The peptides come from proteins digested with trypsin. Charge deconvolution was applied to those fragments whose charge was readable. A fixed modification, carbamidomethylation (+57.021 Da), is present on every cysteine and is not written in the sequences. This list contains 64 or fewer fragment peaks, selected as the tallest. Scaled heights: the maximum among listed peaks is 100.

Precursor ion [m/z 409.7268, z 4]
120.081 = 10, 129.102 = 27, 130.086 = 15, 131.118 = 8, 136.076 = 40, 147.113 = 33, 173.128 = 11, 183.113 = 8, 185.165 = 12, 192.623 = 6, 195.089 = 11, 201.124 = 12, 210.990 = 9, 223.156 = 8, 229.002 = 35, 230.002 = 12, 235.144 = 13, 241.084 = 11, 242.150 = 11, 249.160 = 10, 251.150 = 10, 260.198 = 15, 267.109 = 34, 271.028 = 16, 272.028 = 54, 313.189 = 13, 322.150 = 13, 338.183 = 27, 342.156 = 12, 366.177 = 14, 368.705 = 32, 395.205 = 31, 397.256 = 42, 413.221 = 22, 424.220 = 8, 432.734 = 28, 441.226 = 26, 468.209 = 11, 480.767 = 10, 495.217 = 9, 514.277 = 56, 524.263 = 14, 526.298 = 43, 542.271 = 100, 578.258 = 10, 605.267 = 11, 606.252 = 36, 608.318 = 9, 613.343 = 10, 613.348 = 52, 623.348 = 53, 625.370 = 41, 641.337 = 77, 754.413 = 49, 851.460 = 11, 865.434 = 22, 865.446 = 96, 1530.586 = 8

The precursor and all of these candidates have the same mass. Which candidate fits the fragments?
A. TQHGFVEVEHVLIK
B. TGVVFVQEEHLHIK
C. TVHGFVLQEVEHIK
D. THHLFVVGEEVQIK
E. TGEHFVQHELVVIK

Answer: C

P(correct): 0.99
Annotated peaks: 120.08 -> Imm-F | 129.10 -> y1-H2O | 130.09 -> y1-NH3 | 147.11 -> y1 | 173.13 -> a2 | 183.11 -> b2-H2O | 195.09 -> HG internal | 201.12 -> b2 | 223.16 -> HI-CO internal | 242.15 -> LQ internal | 251.15 -> HI internal | 260.20 -> y2 | 267.11 -> EH internal | 313.19 -> y5++ | 338.18 -> b3 | 342.16 -> HGF internal | 366.18 -> VEH internal | 368.71 -> b7-H2O++ | 395.21 -> b4 | 397.26 -> y3 | 432.73 -> b8-H2O++ | 441.23 -> VHGF internal | 495.22 -> EVEH internal | 514.28 -> a5 | 524.26 -> b5-H2O | 526.30 -> y4 | 542.27 -> b5 | 613.35 -> a6 | 625.37 -> y5 | 641.34 -> b6 | 754.41 -> b7 | 865.45 -> b8-NH3